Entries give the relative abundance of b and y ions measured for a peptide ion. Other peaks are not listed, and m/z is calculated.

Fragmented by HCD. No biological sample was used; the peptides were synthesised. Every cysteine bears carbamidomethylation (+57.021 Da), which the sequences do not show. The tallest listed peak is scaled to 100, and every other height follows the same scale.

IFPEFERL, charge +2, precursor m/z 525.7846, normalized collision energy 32
132.1019 2 y1
261.1598 7 b2
288.2030 3 y2
395.7083 80 y6 2+
417.2456 3 y3
469.2425 2 y7 2+
564.3140 41 y4
693.3566 39 y5
790.4094 100 y6
937.4778 3 y7

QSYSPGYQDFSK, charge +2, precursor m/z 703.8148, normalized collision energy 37
147.1128 24 y1
216.0979 33 b2
234.1448 41 y2
379.1612 23 b3
381.2133 41 y3
466.1932 2 b4
471.2218 31 y8 2+
496.2402 42 y4
514.7378 2 y9 2+
624.2988 23 y5
787.3621 21 y6
844.3835 47 y7
941.4363 100 y8
1028.4684 21 y9
1191.5317 6 y10
1260.5167 1 b11
1278.5637 2 y11

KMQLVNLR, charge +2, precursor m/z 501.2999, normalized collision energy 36
175.1190 21 y1
260.1427 8 b2
288.2030 6 y2
388.2013 4 b3
402.2459 15 y3
437.2524 2 y7 2+
501.3144 40 y4
600.3538 1 b5
614.3984 47 y5
742.4570 100 y6
873.4975 97 y7

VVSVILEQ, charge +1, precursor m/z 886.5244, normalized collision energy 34
147.0764 50 y1
199.1441 65 b2
276.1190 29 y2
286.1761 92 b3
385.2445 100 b4
389.2031 25 y3
498.3286 58 b5
502.2871 15 y4
611.4127 8 b6

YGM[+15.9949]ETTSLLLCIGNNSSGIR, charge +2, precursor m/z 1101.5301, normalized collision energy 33
175.1190 14 y1
345.2245 3 y3
368.1275 13 b3
432.2565 7 y4
497.1701 9 b4
519.2885 11 y5
633.3315 12 y6
747.3744 11 y7
804.3959 72 y8
899.3815 4 b8
917.4799 36 y9
1012.4656 3 b9
1077.5106 100 y10
1190.5946 79 y11
1303.6787 72 y12
1416.7628 18 y13
1503.7948 20 y14
1604.8424 14 y15
1705.8901 3 y16

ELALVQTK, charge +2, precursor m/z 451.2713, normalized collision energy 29
147.1128 7 y1
243.1339 22 b2
248.1605 36 y2
294.6894 8 y5 2+
314.1711 9 b3
330.2080 5 y6 2+
376.2191 42 y3
475.2875 100 y4
588.3715 47 y5
659.4086 82 y6
772.4927 3 y7

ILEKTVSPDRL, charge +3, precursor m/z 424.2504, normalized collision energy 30
132.1019 16 y1
227.1754 15 b2
250.6450 24 y4 2+
288.2030 22 y2
294.1610 6 y5 2+
403.2299 13 y3
458.2665 49 y8 2+
500.2827 100 y4
522.7878 23 y9 2+
570.3246 10 b10 2+
579.3299 35 y10 2+
585.3607 8 b5
587.3148 91 y5
686.3832 57 y6
787.4308 97 y7
915.5258 12 y8

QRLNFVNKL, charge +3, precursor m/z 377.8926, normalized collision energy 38
132.1019 18 y1
143.0871 2 b2 2+
260.1969 63 y2
285.1670 65 b2
330.1848 10 b5 2+
374.2398 43 y3
398.2510 37 b3
473.3082 10 y4
512.2939 100 b4
659.3624 18 b5
758.4308 4 b6

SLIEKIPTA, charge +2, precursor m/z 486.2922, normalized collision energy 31
191.1026 11 y2
201.1234 65 b2
288.1554 100 y3
314.2074 7 b3
386.2342 9 y7 2+
401.2395 18 y4
443.2500 5 b4
529.3344 18 y5
571.3450 3 b5
658.3770 30 y6
684.4291 14 b6
771.4611 20 y7
781.4818 1 b7

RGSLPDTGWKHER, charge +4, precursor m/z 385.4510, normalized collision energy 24
175.1190 7 y1
214.1299 11 b2
221.1139 8 y3 2+
285.1613 2 y4 2+
301.1619 71 b3
304.1616 6 y2
305.1595 5 y7 3+
375.8527 100 y9 3+
378.2010 5 y5 2+
406.7117 18 y6 2+
414.2459 82 b4
441.2205 22 y3
457.2356 52 y7 2+
514.7490 51 y8 2+
563.2755 71 y9 2+
569.3154 10 y4
626.3256 6 b6
755.3947 2 y5
812.4162 3 y6
913.4639 2 y7
1028.4908 1 y8

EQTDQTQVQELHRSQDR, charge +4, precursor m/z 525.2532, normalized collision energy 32
175.1190 18 y1
258.1085 7 b2
331.1725 4 y5 2+
390.1988 2 y9 3+
399.7019 8 y6 2+
423.2216 7 y10 3+
456.2439 16 y7 2+
499.5903 5 y12 3+
505.2365 3 y4
520.7653 33 y8 2+
542.2765 5 y13 3+
580.6188 3 y14 3+
584.7945 97 y9 2+
614.3014 8 y15 3+
634.3287 100 y10 2+
698.3580 45 y11 2+
748.8818 42 y12 2+
812.9111 6 y13 2+
870.4246 6 y14 2+

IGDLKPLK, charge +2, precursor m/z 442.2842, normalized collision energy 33
147.1128 45 y1
171.1128 13 b2
260.1969 9 y2
286.1397 20 b3
299.7180 10 y5 2+
357.2496 100 y3
385.7422 29 y7 2+
399.2238 2 b4
485.3446 13 y4
527.3188 5 b5
598.4286 21 y5
624.3715 10 b6
713.4556 14 y6
737.4556 5 b7
770.4771 72 y7